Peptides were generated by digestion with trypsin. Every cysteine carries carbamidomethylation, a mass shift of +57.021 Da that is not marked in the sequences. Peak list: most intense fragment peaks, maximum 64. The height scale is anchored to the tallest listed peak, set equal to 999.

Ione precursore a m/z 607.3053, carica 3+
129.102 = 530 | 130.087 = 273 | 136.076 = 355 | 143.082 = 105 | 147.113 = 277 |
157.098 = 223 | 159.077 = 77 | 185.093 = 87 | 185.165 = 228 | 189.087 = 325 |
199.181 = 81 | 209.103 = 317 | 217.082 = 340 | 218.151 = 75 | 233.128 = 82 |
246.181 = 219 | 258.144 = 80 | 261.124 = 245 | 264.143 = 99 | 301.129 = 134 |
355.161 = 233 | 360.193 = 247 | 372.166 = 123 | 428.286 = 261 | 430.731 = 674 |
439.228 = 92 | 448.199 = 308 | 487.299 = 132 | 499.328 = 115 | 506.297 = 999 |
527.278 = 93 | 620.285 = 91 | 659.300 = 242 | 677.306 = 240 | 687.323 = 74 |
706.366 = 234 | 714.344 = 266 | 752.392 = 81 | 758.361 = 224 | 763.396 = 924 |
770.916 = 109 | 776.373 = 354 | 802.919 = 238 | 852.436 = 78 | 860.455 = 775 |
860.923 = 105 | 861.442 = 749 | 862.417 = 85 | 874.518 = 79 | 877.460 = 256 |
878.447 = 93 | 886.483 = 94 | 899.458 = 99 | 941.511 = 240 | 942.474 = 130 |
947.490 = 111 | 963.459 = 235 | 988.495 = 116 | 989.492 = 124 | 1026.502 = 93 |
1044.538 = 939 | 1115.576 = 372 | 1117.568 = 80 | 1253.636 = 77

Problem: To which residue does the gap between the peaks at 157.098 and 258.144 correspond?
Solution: The gap amounts to 101.046; the matching residue is threonine (T) at residue mass 101.048.

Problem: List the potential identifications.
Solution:
1. VGTFYHAPSPGAEPYVK (confident)

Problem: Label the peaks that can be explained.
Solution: 147.113 [y1], 246.181 [y2], 506.297 [y4], 763.396 [y7], 860.455 [y8], 430.731 [y8++], 947.490 [y9], 1044.538 [y10], 1115.576 [y11], 860.923 [y16++], 157.098 [b2], 258.144 [b3], 776.373 [b7], 130.087 [y1-NH3], 687.323 [b6-H2O], 758.361 [b7-H2O], 129.102 [a2], 159.077 [internal-GT], 185.093 [internal-PS], 209.103 [internal-HA], 233.128 [internal-PY-CO], 261.124 [internal-PY], 301.129 [internal-YH], 355.161 [internal-PGAE], 360.193 [internal-PYV], 372.166 [internal-YHA], 448.199 [internal-FYH], 136.076 [Imm-Y]

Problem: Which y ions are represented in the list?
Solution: y1, y2, y4, y7, y8, y9, y10, y11 and y16.

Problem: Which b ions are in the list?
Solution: b2, b3 and b7.

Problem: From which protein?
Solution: Biotin carboxyl carrier protein of acetyl-CoA carboxylase (B0X56_06820, A0ABD6QVW9, Helicobacter pylori), residues 91 to 107; it is shared, with other genes numbering 9.